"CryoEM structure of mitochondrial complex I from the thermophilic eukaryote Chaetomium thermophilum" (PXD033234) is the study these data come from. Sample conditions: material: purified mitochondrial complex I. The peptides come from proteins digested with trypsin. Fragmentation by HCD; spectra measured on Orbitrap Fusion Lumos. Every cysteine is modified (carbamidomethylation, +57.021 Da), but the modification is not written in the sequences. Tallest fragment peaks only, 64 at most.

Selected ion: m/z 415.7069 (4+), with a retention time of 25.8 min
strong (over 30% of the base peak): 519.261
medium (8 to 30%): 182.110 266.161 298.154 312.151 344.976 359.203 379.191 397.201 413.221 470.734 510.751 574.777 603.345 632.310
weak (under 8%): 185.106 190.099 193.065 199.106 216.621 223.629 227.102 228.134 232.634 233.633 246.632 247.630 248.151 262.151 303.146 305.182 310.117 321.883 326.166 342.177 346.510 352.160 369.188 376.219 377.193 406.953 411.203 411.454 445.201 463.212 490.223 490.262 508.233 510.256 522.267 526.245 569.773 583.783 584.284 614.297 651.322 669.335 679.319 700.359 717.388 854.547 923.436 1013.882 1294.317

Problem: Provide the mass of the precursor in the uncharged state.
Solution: Applying (m/z − 1.00728) × 4 yields 1658.798 Da.

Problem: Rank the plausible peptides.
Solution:
1. HKMPEPDRFYPSR - 0.99

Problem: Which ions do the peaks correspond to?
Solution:
  190.099 b_3-H2O++
  199.106 b_3++
  227.102 int(PE)
  247.630 b_4++
  248.151 b_2-H2O
  262.151 y_2
  266.161 b_2
  303.146 b_5-H2O++
  312.151 b_5++
  326.166 y_5-H2O++
  342.177 y_3-NH3
  346.510 y_8+++
  359.203 y_3
  369.188 int(PDR)
  379.191 b_3-H2O
  397.201 b_3
  411.203 prec-H2O++++
  411.454 prec-NH3++++
  413.221 y_6++
  470.734 y_7++
  510.256 y_8-H2O++
  510.751 y_8-NH3++
  519.261 y_8++
  522.267 y_4
  569.773 b_9++
  574.777 y_9-H2O++
  583.783 y_9++
  584.284 y_9++ isotope
  632.310 y_10++
  651.322 y_5-H2O
  669.335 y_5
  679.319 int(PDRFY)
  923.436 y_7-NH3

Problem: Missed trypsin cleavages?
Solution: Cleavage did not occur after K2 and R8; the total is 2.

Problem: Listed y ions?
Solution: y2, y3, y4, y5, y6, y7, y8, y9 and y10.